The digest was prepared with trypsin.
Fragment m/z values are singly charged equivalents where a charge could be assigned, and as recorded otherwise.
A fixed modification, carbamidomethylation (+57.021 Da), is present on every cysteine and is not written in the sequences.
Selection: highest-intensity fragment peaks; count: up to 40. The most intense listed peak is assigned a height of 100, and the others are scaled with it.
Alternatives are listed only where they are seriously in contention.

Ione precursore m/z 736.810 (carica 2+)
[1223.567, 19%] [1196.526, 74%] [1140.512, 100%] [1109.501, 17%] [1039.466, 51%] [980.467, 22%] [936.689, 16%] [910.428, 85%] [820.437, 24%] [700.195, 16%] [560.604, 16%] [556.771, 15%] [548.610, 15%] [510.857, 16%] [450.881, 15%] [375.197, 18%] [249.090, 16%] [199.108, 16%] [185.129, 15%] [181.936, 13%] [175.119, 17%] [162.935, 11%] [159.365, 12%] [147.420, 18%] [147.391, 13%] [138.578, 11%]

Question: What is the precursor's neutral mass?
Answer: By the relation M = (m/z − 1.00728) × 2, M is 1471.605 Da.

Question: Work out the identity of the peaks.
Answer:
175.119 → y1 +R
375.197 → y3 +AE
820.437 → y7
980.467 → y8 +C
1109.501 → y9 +E
1196.526 → y10 +S
249.090 → a2

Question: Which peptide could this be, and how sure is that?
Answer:
1) M[+15.9949]ESECAQFVAER	very strong, 99%

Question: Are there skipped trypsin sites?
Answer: No missed sites.

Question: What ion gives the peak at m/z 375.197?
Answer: m/z 375.197: y3, the last 3 residues (AER), charge 1+.

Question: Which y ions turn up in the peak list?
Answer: y1, y3, y7, y8, y9 and y10.